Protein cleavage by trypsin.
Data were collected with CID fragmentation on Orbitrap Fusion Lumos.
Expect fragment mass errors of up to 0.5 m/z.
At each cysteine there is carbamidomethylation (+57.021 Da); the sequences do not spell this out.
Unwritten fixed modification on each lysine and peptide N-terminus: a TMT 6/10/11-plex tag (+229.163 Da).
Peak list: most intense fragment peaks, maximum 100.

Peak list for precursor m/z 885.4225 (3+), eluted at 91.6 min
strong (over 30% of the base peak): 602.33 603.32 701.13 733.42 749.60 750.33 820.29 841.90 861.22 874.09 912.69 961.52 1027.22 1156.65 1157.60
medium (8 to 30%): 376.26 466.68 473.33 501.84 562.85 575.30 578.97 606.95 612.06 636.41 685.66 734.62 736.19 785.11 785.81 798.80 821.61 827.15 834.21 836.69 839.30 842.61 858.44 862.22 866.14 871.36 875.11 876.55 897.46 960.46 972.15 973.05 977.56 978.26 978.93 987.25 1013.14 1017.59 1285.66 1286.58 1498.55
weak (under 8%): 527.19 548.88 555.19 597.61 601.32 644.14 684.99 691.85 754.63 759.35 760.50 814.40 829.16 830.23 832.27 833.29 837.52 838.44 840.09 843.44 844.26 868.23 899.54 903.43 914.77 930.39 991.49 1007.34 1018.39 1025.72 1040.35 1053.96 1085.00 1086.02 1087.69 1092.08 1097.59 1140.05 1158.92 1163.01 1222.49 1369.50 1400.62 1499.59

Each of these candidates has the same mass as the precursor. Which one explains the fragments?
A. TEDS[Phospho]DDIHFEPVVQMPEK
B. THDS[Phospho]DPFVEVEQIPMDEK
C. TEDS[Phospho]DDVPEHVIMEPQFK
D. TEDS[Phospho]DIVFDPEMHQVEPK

Answer: A, TEDS[Phospho]DDIHFEPVVQMPEK. How many b and y ions match? 28 for A, 8 for B, 9 for C and 15 for D.

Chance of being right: 98%
Peak identities: 376.26 (y1) | 562.85 (b8-H3PO4++) | 575.30 (b3) | 578.97 (y8++) | 602.33 (y3) | 603.32 (y3 M+1) | 636.41 (b9-H3PO4++) | 685.66 (b9++) | 701.13 (b10-H3PO4++) | 733.42 (y4) | 734.62 (y4 M+1) | 749.60 (b11-H3PO4++ or b10++) | 759.35 (b5-H3PO4) | 785.81 (y11++) | 798.80 (b12-H3PO4++ or b11++) | 841.90 (y12++) | 897.46 (b13++) | 899.54 (y13++) | 912.69 (b14-H3PO4++) | 960.46 (y6) | 961.52 (b14++) | 978.26 (b15-H3PO4++) | 991.49 (y15-H3PO4++) | 1027.22 (b15++) | 1140.05 (b17++) | 1156.65 (y8) | 1157.60 (y8 M+1) | 1222.49 (b8) | 1285.66 (y9) | 1286.58 (y9 M+1) | 1369.50 (b9) | 1400.62 (b10-H3PO4) | 1498.55 (b10) | 1499.59 (b10 M+1)